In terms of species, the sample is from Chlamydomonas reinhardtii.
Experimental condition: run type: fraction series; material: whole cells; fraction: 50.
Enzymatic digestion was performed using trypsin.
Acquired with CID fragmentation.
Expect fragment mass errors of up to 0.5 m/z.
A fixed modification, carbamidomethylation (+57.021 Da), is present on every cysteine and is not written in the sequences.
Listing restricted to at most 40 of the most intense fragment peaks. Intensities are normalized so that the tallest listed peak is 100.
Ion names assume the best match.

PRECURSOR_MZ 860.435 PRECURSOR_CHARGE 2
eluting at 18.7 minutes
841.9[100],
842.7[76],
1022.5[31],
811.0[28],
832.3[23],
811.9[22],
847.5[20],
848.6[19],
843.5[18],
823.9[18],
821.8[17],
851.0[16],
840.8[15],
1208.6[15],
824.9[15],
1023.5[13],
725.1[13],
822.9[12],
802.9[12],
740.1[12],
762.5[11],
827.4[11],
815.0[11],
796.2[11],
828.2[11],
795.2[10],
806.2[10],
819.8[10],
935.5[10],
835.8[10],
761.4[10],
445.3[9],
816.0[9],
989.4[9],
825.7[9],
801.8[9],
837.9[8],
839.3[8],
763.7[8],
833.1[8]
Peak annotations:
- y4, 445.3
- y16 2+, 740.1
- y8, 761.4
- y10, 935.5
- y11, 1022.5
- y11 M+1, 1023.5
- y13, 1208.6
Proposed sequence: LQQAASVSSSSSAAAAQR (confidence 90%)
Elemental formula: C68H118N24O28 | Calculated monoisotopic mass: 1718.8547 Da | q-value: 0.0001 | From protein: Metallo-beta-lactamase domain-containing protein (CHLRE_12g492250v5, A0A2K3D1X6) | Precursor neutral mass: 1718.855 Da | Residues whose order the peaks leave open: L1-Q2, Q3-A5, S6-V7, S11-A14, A15-R18